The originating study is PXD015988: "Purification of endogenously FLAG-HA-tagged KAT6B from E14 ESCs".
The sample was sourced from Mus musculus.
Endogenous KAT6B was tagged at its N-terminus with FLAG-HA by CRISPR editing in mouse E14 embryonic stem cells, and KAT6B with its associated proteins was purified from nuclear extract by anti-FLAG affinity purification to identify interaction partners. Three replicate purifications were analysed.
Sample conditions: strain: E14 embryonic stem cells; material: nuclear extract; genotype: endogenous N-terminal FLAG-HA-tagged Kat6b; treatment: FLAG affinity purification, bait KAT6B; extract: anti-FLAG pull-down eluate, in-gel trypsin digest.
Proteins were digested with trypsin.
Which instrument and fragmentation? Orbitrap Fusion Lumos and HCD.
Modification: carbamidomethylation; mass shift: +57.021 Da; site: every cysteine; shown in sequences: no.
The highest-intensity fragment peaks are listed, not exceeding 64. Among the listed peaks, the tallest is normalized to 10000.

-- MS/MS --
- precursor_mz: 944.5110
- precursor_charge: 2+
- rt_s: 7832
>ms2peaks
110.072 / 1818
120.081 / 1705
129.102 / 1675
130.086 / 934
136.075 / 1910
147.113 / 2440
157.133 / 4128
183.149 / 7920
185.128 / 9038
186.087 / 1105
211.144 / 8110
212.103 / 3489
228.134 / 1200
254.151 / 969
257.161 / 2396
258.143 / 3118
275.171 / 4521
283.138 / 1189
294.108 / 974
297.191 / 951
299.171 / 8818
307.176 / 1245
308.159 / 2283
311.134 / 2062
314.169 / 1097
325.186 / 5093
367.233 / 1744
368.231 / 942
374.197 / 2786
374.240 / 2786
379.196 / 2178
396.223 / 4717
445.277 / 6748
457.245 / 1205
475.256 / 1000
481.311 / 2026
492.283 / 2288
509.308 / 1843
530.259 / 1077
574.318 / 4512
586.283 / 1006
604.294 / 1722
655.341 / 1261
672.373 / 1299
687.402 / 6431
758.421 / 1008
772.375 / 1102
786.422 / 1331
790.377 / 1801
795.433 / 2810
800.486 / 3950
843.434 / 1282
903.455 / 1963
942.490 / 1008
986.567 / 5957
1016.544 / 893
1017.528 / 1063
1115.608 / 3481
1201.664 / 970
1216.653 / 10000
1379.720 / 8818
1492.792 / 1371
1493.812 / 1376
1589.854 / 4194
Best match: LANPLYTEWILEAVQK
Confidence: almost certain
Alternative assignments: none in contention
Modifications: none
Error: -3.6 ppm
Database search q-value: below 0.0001
Protein: Histone acetyltransferase KAT6B (Kat6b, Q8BRB7)
Protein positions: 4-19
Protein's organism: Mus musculus
Measured neutral mass: 1887.007 Da
Annotated peaks: 129.102 (y1-H2O) | 130.086 (y1-NH3) | 136.075 (immonium Y) | 147.113 (y1) | 157.133 (a2) | 183.149 (PL-CO internal) | 185.128 (b2) | 186.087 (AN internal) | 211.144 (PL internal) | 212.103 (NP internal) | 228.134 (VQ internal) | 257.161 (y2-H2O) | 258.143 (y2-NH3) | 275.171 (y2) | 283.138 (ANP internal) | 299.171 (b3) | 314.169 (LEA internal) | 325.186 (NPL internal) | 368.231 (a4) | 374.240 (y3) | 379.196 (b4-NH3) | 396.223 (b4) | 445.277 (y4) | 475.256 (PLYT internal) | 481.311 (a5) | 492.283 (b5-NH3) | 509.308 (b5) | 530.259 (TEWI internal) | 574.318 (y5) | 604.294 (PLYTE internal) | 655.341 (b6-NH3) | 672.373 (b6) | 687.402 (y6) | 786.422 (y13-H2O²⁺) | 790.377 (PLYTEW internal) | 795.433 (y13²⁺) | 800.486 (y7) | 986.567 (y8) | 1115.608 (y9) | 1216.653 (y10) | 1379.720 (y11) | 1492.792 (y12) | 1589.854 (y13)